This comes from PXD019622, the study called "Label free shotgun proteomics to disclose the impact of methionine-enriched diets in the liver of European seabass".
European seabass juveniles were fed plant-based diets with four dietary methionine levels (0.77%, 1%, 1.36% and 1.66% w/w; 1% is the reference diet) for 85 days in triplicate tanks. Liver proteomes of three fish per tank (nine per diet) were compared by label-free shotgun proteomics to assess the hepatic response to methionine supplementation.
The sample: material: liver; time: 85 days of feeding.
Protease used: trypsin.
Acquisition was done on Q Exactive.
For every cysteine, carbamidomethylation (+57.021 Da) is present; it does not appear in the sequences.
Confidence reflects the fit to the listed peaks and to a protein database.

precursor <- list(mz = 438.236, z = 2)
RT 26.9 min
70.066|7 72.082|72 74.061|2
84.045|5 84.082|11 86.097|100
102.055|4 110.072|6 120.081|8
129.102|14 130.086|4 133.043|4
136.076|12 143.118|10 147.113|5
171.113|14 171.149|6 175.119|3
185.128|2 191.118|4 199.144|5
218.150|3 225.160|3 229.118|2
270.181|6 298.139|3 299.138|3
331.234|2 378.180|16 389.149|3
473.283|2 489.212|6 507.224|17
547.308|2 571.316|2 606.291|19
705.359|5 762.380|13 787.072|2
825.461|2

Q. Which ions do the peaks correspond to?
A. 147.113 is y1, 218.150 is y2, 378.180 is y3, 507.224 is y4, 606.291 is y5, 705.359 is y6, 762.380 is y7, 171.113 is b2, 270.181 is b3, 129.102 is y1-H2O, 130.086 is y1-NH3, 489.212 is y4-H2O, 143.118 is a2, 171.149 is internal-VV-CO, 199.144 is internal-VV, 229.118 is internal-VE, 389.149 is internal-VEC, 72.082 is V immonium, 84.045 is E-H2O immonium, 84.082 is K-NH3 immonium, 86.097 is L/I immonium, 102.055 is E immonium, 133.043 is C(cam) immonium

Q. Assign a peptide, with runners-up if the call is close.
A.
- LGVVECAK	secure

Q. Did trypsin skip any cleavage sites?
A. None were missed.

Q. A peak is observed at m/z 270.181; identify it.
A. The signal at m/z 270.181 corresponds to b3, namely the first 3 residues (LGV), charge 1+.

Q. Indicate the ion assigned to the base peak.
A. m/z 86.097 is due to L/I immonium, that is, the immonium ion of leucine or isoleucine.